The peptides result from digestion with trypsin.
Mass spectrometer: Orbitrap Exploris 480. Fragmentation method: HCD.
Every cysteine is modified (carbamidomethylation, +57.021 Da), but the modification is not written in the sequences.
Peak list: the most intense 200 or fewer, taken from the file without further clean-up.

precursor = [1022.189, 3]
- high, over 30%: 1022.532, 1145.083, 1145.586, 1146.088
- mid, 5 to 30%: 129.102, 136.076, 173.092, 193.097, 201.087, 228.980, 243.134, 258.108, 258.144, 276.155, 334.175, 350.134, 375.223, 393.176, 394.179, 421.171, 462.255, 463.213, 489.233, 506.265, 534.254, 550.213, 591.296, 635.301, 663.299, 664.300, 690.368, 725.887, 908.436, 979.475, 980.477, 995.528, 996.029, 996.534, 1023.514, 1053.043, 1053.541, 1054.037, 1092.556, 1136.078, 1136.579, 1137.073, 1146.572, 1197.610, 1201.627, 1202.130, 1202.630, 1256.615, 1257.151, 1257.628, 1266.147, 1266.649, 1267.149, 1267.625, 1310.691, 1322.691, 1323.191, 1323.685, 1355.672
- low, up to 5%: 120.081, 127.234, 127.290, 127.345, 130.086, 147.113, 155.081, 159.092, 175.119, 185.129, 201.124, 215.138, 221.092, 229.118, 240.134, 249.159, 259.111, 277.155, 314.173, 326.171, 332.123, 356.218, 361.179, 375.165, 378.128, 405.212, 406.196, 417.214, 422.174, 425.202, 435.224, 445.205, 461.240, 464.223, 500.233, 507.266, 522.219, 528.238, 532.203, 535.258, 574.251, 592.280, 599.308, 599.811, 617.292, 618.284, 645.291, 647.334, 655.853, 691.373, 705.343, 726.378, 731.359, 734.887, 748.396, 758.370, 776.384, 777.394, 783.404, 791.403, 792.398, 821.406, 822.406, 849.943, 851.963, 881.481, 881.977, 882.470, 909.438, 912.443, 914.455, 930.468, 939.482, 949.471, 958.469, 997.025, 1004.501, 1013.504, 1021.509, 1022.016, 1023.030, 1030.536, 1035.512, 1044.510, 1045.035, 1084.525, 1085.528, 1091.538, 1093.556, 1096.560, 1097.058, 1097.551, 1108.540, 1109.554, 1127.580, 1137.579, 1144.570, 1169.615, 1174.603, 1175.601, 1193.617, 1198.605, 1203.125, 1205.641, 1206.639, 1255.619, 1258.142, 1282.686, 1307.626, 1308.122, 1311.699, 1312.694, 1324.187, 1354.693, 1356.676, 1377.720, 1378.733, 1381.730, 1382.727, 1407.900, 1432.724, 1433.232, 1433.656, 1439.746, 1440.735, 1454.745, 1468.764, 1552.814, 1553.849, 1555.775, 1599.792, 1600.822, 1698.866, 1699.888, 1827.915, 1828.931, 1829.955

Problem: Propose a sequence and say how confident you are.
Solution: AEGYIEIPSN[+0.9840]LDRVETALIASMVESVEK - 98%

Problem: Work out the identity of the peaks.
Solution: 147.113 = y1; 276.155 = y2; 375.223 = y3; 462.255 = y4; 591.296 = y5; 690.368 = y6; 821.406 = y7; 908.436 = y8; 979.475 = y9; 1092.556 = y10; 1205.641 = y11; 1377.720 = y13; 881.481 = y16++; 995.528 = y18++; 1053.043 = y19++; 1096.560 = y20++; 1145.083 = y21++; 1201.627 = y22++; 1266.147 = y23++; 1322.691 = y24++; 1432.724 = y26++; 201.087 = b2; 258.108 = b3; 421.171 = b4; 534.254 = b5; 663.299 = b6; 776.384 = b7; 129.102 = y1-H2O; 130.086 = y1-NH3; 258.144 = y2-H2O; 1136.078 = y21-H2O++; 1257.151 = y23-H2O++; 1257.628 = y23-NH3++; 645.291 = b6-H2O; 758.370 = b7-H2O; 173.092 = a2; 393.176 = a4; 635.301 = a6; 185.129 = int. AL; 193.097 = int. GY-CO; 201.124 = int. N[+0.9840]L-CO; 215.138 = int. IE-CO; 221.092 = int. GY; 229.118 = int. N[+0.9840]L; 243.134 = int. IE; 249.159 = int. YI-CO; 277.155 = int. YI; 332.123 = int. EGY-H2O; 334.175 = int. GYI; 350.134 = int. EGY; 356.218 = int. IEI; 406.196 = int. YIE; 136.076 = immonium Y; 259.111 = b3 13C; 394.179 = a4 13C; 422.174 = b4 13C; 535.258 = b5 13C; 664.300 = b6 13C; 691.373 = y6 13C; 777.394 = b7 13C; 822.406 = y7 13C; 881.977 = y16++ 13C; 909.438 = y8 13C; 980.477 = y9 13C; 996.029 = y18++ 13C; 996.534 = y18++ 13C2; 1053.541 = y19++ 13C; 1054.037 = y19++ 13C2; 1093.556 = y10 13C; 1097.058 = y20++ 13C; 1097.551 = y20++ 13C2; 1136.579 = y21-H2O++ 13C; 1137.073 = y21-H2O++ 13C2; 1137.579 = y21-H2O++ 13C3; 1145.586 = y21++ 13C; 1146.088 = y21++ 13C2; 1202.130 = y22++ 13C; 1202.630 = y22++ 13C2; 1203.125 = y22++ 13C3; 1206.639 = y11 13C; 1266.649 = y23++ 13C; 1267.149 = y23++ 13C2; 1323.191 = y24++ 13C; 1323.685 = y24++ 13C2; 1324.187 = y24++ 13C3; 1378.733 = y13 13C; 1433.232 = y26++ 13C

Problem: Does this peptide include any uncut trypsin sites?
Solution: Missed after R13; count 1.

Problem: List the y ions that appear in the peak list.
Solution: y1, y2, y3, y4, y5, y6, y7, y8, y9, y10, y11, y13, y16, y18, y19, y20, y21, y22, y23, y24 and y26.